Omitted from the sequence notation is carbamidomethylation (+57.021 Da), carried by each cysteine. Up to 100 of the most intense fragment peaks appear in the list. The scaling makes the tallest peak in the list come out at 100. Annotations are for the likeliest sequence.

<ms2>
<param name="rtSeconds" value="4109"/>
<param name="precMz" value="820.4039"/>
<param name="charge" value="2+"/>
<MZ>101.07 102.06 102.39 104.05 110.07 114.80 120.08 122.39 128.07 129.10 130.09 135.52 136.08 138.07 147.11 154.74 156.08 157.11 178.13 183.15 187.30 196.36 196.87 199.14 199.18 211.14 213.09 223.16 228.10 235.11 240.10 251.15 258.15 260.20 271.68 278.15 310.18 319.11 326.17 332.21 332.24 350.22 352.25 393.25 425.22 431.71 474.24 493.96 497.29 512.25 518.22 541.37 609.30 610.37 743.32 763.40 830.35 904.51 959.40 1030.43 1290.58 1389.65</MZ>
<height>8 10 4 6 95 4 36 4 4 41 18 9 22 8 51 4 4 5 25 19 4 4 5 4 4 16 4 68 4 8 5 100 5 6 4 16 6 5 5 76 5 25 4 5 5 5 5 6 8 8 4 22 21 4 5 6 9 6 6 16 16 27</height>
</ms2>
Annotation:
- y1, 147.11
- y2, 278.15
- y3, 425.22
- y4, 512.25
- y6, 743.32
- y7, 830.35
- y8, 959.40
- y9, 1030.43
- y11, 1290.58
- y12, 1389.65
- b2, 251.15
- b3, 350.22
- b4, 497.29
- b5, 610.37
- y1-18, 129.10
- y1-17, 130.09
- b3-18, 332.21
- a2, 223.16
- internal-SF, 235.11
- internal-SCA, 319.11
- imm. E, 102.06
- imm. M, 104.05
- imm. H, 110.07
- imm. F, 120.08
First choice: HLVFLAESCASFMK
Posterior probability: 99%
Molecular formula: C74H114N18O20S2
Precursor error: +2.1 ppm
Bonds covered: 11 of 13
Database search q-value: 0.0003
Protein's organism: Mus musculus

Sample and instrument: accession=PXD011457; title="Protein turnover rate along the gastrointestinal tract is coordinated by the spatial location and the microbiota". The biological material was derived from Mus musculus. Proteolytic enzyme: trypsin. These are HCD spectra.